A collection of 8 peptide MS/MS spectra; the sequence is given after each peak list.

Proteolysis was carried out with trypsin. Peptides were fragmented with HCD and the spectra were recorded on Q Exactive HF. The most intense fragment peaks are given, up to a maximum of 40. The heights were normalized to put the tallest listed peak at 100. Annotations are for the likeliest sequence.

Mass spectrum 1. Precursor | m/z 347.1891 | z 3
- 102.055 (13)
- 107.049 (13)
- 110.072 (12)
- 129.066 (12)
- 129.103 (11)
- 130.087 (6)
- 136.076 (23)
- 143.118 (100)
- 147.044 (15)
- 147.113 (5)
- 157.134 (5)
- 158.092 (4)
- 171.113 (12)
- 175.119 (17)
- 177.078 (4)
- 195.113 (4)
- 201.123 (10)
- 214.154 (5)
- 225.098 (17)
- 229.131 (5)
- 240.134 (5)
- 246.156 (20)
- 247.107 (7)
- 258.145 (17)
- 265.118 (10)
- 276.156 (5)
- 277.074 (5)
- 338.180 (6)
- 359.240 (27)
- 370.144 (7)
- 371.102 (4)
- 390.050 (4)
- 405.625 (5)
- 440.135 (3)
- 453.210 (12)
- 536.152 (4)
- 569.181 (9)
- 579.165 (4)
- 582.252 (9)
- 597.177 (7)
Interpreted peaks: {"Imm-E": 102.055, "Imm-H": 110.072, "y1-17": 158.092, "y1": 175.119, "b2": 225.098, "y2-17": 229.131, "y2": 246.156, "b3": 338.180, "y3": 359.240, "b4": 453.210, "b5": 582.252}
Likeliest peptide: SHLDEVIAR [very high, 99%]

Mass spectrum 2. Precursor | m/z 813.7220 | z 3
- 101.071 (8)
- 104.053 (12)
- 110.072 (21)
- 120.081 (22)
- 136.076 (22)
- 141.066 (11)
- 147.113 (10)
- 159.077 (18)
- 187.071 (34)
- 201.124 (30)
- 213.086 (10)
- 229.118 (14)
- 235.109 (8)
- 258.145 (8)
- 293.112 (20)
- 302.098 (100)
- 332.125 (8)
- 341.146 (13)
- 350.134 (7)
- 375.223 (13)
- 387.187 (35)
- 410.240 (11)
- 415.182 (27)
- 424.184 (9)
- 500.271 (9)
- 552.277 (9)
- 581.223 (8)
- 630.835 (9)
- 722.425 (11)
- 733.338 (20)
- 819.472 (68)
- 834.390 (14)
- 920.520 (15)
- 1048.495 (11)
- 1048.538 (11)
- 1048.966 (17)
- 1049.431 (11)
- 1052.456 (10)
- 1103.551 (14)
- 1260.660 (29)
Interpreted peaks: {"Imm-M": 104.053, "Imm-H": 110.072, "Imm-F": 120.081, "y1": 147.113, "a2": 159.077, "b2": 187.071, "int. DI-28": 201.124, "int. PD": 213.086, "int. DI": 229.118, "int. FS": 235.109, "y2-18": 258.145, "b3": 302.098, "int. DFS-18": 332.125, "int. PDGA": 341.146, "int. DFS": 350.134, "y3": 375.223, "a4": 387.187, "y7^2": 410.240, "b4": 415.182, "y12^2": 630.835, "y6": 722.425, "y7": 819.472, "y8": 920.520, "y12": 1260.660}
Likeliest peptide: GEDIIDFSMGNPDGATPPHIVEK [high, 90%]

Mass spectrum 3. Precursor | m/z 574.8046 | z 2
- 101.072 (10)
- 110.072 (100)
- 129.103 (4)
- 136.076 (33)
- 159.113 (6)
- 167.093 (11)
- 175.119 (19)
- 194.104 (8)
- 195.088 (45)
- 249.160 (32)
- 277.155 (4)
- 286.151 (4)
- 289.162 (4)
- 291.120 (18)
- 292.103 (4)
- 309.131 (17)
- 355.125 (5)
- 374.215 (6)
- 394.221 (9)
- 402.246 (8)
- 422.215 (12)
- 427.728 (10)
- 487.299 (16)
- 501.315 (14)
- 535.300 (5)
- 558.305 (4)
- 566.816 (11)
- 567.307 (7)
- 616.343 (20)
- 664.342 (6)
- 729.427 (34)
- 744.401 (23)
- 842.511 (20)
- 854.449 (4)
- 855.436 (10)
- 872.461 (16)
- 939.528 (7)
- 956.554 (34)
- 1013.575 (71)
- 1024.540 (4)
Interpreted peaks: {"Imm-Q": 101.072, "Imm-Y": 136.076, "y1": 175.119, "a2": 249.160, "b2": 277.155, "y2": 289.162, "y3": 402.246, "y8-18^2": 427.728, "y4": 501.315, "y5": 616.343, "y7": 744.401, "y8-18": 854.449, "y8-17": 855.436, "y8": 872.461}
Likeliest peptide: YIQGADVINR [very high, 99%]

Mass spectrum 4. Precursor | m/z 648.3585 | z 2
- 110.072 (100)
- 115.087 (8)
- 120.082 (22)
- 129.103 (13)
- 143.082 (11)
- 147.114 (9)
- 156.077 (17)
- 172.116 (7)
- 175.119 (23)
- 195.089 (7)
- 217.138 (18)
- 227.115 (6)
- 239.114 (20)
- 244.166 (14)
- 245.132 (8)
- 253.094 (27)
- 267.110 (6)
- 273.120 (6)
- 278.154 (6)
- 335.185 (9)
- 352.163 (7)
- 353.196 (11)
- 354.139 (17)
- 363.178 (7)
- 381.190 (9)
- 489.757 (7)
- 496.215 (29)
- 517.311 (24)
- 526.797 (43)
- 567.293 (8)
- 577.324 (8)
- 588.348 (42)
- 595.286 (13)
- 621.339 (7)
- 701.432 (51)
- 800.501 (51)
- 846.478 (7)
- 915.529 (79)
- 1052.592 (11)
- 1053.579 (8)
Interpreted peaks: {"Imm-H": 110.072, "a2": 115.087, "b2": 143.082, "y1": 175.119, "int. TH": 239.114, "int. HD": 253.094, "int. HDV": 352.163, "a4": 353.196, "int. THD": 354.139, "b4-18": 363.178, "b4": 381.190, "b5": 496.215, "y5": 517.311, "y10^2": 526.797, "a6": 567.293, "y11^2": 577.324, "y6": 588.348, "b6": 595.286, "y7": 701.432, "y8": 800.501, "y9": 915.529, "y10": 1052.592}
Likeliest peptide: AATHDVLAGLTAR [very high, 99%]

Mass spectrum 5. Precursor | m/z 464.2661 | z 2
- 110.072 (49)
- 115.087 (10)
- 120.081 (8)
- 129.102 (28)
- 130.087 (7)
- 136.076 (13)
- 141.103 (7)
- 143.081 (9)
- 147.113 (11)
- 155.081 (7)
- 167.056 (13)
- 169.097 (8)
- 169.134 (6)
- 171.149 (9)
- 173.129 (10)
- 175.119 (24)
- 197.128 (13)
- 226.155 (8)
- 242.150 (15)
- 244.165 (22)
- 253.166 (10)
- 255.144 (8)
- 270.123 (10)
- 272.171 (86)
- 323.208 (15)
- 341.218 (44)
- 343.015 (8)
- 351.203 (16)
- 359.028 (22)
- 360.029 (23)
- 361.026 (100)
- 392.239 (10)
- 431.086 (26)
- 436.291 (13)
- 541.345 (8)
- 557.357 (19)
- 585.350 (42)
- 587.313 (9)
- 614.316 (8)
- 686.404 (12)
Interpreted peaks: {"a2": 115.087, "b2": 143.081, "y1": 175.119, "b3": 242.150, "y2-17": 255.144, "y2": 272.171, "b4-18": 323.208, "b4": 341.218, "y5": 587.313}
Likeliest peptide: AAVVVTDPR [very high, 99%]

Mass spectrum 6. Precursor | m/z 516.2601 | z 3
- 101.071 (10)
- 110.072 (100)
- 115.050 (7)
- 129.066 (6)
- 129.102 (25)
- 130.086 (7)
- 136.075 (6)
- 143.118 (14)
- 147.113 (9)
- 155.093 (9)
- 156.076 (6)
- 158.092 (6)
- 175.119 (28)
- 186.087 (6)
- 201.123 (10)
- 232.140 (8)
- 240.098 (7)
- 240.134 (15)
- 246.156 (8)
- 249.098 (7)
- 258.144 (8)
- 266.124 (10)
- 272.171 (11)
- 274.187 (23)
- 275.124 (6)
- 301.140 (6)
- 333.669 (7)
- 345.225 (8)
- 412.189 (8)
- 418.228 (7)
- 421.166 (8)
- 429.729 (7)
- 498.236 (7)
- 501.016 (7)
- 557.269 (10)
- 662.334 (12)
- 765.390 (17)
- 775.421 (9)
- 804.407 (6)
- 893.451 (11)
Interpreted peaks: {"Imm-H": 110.072, "y1-17": 158.092, "y1": 175.119, "y2": 274.187, "b7^2": 412.189, "y7-18^2": 418.228, "b5": 557.269}
Likeliest peptide: RVGEDHEVHVDVR [high, 90%]

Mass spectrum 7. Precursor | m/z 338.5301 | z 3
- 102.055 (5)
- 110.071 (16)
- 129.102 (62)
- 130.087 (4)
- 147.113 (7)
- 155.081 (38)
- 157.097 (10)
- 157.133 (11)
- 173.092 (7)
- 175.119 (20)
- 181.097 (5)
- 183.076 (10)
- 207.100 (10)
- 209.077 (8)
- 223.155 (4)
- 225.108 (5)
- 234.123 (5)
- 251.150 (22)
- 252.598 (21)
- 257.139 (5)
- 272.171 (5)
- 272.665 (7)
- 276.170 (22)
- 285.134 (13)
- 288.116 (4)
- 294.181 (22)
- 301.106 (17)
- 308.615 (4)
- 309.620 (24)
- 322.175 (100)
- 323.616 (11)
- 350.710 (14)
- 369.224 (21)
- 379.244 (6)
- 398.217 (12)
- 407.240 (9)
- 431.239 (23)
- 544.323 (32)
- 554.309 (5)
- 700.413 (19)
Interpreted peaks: {"a1": 102.055, "Imm-H": 110.071, "y1-18": 129.102, "y1-17": 130.087, "y1": 147.113, "a2": 173.092, "b2-18": 183.076, "y4^2": 272.665, "y2-18": 276.170, "y2": 294.181, "y6^2": 350.710, "int. LHF": 398.217, "int. GVLH": 407.240, "y3": 431.239, "y4": 544.323, "y6": 700.413}
Likeliest peptide: EALGVLHFK [very high, 99%]

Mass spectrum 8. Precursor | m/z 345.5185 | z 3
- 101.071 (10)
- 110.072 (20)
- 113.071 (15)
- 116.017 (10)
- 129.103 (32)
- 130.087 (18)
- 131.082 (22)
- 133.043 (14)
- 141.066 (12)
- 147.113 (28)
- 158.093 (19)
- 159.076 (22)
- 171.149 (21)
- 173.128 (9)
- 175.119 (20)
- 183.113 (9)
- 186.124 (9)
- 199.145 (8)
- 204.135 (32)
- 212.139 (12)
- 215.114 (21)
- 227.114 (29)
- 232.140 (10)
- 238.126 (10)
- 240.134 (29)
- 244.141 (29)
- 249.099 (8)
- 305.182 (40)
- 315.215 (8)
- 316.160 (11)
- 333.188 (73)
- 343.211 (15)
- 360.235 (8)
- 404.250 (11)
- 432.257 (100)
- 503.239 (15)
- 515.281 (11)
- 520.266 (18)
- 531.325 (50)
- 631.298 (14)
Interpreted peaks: {"Imm-Q": 101.071, "y1-18": 129.103, "y1-17": 130.087, "Imm-C(cam)": 133.043, "y1": 147.113, "y2-18": 186.124, "y2": 204.135, "b2-17": 227.114, "b2": 244.141, "y3": 305.182, "a3": 315.215, "b3": 343.211, "y4": 404.250, "b4": 503.239, "y5-17": 515.281, "b5": 631.298}
Likeliest peptide: SRVC[+57.0215]QVTGK [very high, 99%]